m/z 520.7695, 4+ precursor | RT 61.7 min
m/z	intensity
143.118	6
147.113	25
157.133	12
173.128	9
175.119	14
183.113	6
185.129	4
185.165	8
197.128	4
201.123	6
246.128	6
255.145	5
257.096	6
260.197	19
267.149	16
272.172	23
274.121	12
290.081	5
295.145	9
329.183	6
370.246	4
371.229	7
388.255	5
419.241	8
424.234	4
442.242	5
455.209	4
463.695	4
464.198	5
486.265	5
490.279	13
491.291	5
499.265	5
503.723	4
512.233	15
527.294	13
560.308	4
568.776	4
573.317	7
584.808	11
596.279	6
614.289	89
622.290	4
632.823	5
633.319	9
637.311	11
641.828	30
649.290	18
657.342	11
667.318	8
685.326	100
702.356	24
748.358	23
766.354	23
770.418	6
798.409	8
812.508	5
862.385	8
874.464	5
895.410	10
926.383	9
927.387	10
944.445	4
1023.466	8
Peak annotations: 685.326 (b_7) | 614.289 (b_6) | 641.828 (y_11(2+)) | 147.113 (y_1) | 260.197 (y_2) | 527.294 (y_9(2+)) | 157.133 (int AI-CO) | 584.808 (y_10(2+)) | 633.319 (y_11-NH3(2+)) | 173.128 (int SI-CO) | 798.409 (b_8) | 667.318 (b_7-H2O) | 371.229 (y_3-NH3) | 201.123 (int SI) | 596.279 (b_6-H2O) | 329.183 (int SIQ) | 770.418 (a_8) | 183.113 (int SI-H2O) | 388.255 (y_3) | 499.265 (b_5) | 632.823 (y_11-H2O(2+)) | 442.242 (b_4) | 370.246 (y_3-H2O) | 424.234 (b_4-H2O) | 185.129 (int AI)
Putative IDs:
* ERGVGDAINN(deam)GRDHSIQIK | confident
Modifications: deamidation on N10
Molecular formula: C85H142N30O31
Matched intensity: 52%
Backbone bonds with an ion: 10 of 18
Taxon: Homo sapiens
Observed mass: 2079.049 Da

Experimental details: Sample: Homo sapiens. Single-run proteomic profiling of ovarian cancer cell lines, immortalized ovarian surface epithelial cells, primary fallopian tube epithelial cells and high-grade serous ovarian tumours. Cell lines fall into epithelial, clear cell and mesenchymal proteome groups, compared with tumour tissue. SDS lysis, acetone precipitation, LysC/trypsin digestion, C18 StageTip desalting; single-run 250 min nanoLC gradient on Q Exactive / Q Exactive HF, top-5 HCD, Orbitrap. Sample details: material: cell line; strain: OVSAHO. Proteins were digested with trypsin. Fragmentation: HCD.